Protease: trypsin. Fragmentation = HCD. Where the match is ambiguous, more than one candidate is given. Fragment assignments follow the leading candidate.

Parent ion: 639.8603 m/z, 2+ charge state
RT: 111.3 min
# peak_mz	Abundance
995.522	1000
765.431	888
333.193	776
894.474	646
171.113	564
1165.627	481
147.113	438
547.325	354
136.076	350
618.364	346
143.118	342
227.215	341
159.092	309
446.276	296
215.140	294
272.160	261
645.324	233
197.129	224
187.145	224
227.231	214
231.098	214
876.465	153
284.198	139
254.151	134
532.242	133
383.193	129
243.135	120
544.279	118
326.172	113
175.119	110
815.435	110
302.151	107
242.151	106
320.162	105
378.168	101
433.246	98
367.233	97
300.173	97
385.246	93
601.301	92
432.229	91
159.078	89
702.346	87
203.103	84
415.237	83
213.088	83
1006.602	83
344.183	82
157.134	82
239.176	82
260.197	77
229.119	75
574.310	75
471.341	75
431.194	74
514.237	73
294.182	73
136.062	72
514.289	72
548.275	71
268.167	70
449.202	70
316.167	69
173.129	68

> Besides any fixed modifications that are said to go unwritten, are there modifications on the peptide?
No modification to report.

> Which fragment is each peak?
147.113	y1
333.193	y2
446.276	y3
547.325	y4
618.364	y5
765.431	y6
894.474	y7
995.522	y8
1165.627	y10
171.113	b2
284.198	b3
385.246	b4
514.289	b5
316.167	y2-NH3
876.465	y7-H2O
574.310	y10-H2O++
367.233	b4-H2O
815.435	b8-H2O
143.118	a2
187.145	int. LT-CO
197.129	int. LT-H2O
203.103	int. TE-CO
213.088	int. TE-H2O
215.140	int. LT
231.098	int. TE
254.151	int. GLT-H2O
272.160	int. GLT
300.173	int. LW
302.151	int. FAT-H2O
320.162	int. FAT
326.172	int. LTE-H2O
344.183	int. LTE
378.168	int. TEF
433.246	int. FATL
449.202	int. TEFA
159.092	imm. W

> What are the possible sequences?
1. LGLTEFATLWK (0.99)

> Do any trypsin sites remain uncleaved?
None were missed.

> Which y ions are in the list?
y1, y2, y3, y4, y5, y6, y7, y8 and y10.